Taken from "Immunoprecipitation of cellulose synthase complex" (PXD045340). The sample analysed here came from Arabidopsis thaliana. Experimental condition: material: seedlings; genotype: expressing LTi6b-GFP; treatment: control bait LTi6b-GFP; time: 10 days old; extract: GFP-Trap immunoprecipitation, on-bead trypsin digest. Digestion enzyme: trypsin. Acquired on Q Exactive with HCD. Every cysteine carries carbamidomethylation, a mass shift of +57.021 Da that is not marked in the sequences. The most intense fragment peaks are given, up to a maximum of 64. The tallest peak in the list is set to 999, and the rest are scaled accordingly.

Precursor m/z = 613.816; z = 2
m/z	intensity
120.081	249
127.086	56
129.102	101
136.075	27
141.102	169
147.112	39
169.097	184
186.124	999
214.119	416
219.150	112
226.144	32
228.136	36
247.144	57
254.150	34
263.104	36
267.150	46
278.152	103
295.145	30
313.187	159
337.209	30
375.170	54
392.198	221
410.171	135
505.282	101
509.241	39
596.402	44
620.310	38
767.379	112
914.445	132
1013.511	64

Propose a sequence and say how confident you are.
NVVFFDINMK - 0.99

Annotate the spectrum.
a2 186.124 | b2 214.119 | imm F 120.081 | y3 392.198 | b3 313.187 | internal-FFD 410.171 | y7 914.445 | y6 767.379 | internal-VF-CO 219.150 | y2 278.152 | y4 505.282 | y1-H2O 129.102 | y8 1013.511 | internal-VF 247.144 | y3-NH3 375.170 | internal-FF-CO 267.150 | y1 147.112 | internal-VFFD 509.241 | y5 620.310 | internal-IN 228.136 | internal-FD 263.104 | internal-FF 295.145

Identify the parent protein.
Cellulose synthase A catalytic subunit 5 [UDP-forming] (CESA5, Q8L778), residues 599 to 608 (other genes whose proteins hold it: 12).

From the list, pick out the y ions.
y1, y2, y3, y4, y5, y6, y7 and y8.